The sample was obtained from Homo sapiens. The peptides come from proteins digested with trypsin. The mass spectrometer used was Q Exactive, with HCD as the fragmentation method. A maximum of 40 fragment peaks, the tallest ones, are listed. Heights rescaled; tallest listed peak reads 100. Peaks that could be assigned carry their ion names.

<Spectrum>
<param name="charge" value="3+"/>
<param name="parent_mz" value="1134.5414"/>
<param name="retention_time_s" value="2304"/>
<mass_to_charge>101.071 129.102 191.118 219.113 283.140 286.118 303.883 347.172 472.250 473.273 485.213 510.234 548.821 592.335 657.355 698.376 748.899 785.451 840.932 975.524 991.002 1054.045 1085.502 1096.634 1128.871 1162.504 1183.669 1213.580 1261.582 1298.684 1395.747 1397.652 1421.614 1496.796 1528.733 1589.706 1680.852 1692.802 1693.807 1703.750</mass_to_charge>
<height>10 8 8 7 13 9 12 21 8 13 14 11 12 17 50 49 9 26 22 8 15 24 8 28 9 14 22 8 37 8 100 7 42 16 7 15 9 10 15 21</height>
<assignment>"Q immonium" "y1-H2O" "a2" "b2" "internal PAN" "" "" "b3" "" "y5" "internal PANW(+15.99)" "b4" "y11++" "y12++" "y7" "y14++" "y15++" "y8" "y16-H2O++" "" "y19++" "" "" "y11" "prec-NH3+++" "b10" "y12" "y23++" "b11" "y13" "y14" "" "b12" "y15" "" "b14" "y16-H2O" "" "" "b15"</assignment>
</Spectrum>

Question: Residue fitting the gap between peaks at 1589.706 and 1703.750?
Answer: Gap 114.044: asparagine (N), residue mass 114.043.

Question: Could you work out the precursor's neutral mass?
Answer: Evaluating 3 × (m/z − 1.00728) gives 3400.602 Da.

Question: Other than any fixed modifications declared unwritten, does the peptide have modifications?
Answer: Yes. Mods: carbamidomethylation on C12 and oxidation on W16.

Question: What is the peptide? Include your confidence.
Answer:
1) AFQYVETHGEVC(+57.02)PANW(+15.99)TPDSPTIKPSPAASK, probable

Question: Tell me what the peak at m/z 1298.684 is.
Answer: The signal at m/z 1298.684 is annotated y13: the last 13 residues (DSPTIKPSPAASK), charge 1+.

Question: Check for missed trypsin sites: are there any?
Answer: Count: 0.

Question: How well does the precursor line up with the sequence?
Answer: Taking 1134.5417 as the calculated m/z, the error equals -0.3 ppm.

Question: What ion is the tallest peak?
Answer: Ion y14 is the peak at m/z 1395.747: the last 14 residues (PDSPTIKPSPAASK), charge 1+.